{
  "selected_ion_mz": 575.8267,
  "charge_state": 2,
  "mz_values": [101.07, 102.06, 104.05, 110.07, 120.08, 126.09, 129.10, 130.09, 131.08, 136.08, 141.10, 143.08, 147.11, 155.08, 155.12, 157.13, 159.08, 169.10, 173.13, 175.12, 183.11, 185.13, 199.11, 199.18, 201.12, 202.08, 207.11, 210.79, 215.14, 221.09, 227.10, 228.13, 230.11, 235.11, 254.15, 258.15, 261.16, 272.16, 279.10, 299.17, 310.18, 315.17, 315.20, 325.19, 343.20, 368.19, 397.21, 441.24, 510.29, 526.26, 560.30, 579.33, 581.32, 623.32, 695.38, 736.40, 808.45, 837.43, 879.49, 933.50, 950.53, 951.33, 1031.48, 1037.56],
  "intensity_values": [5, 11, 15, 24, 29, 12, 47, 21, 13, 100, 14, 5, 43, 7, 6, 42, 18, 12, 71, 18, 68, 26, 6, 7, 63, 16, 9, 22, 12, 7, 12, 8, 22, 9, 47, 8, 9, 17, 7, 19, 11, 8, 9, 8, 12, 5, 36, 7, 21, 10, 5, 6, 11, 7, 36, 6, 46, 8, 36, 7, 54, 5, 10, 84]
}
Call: ISAAINALSYK (confident, 99%)
Modified residues: none
Chemical formula: C52H87N13O16
Mass error: -0.5 ppm
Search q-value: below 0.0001
Ion assignments: 147.11 is y1; 310.18 is y2; 397.21 is y3; 510.29 is y4; 695.38 is y6; 808.45 is y7; 879.49 is y8; 950.53 is y9; 1037.56 is y10; 201.12 is b2; 272.16 is b3; 343.20 is b4; 129.10 is y1-H2O; 130.09 is y1-NH3; 183.11 is b2-H2O; 254.15 is b3-H2O; 325.19 is b4-H2O; 173.13 is a2; 315.20 is a4; 131.08 is int SA-CO; 143.08 is int AA; 157.13 is int AI-CO; 159.08 is int SA; 185.13 is int AI; 228.13 is int IN; 230.11 is int SAA; 299.17 is int AIN; 136.08 is Y immonium

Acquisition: Sample source (organism): Bacillus subtilis subsp. subtilis str. 168. Sample conditions: strain: 168. Proteolytic enzyme: trypsin. Run on Q Exactive.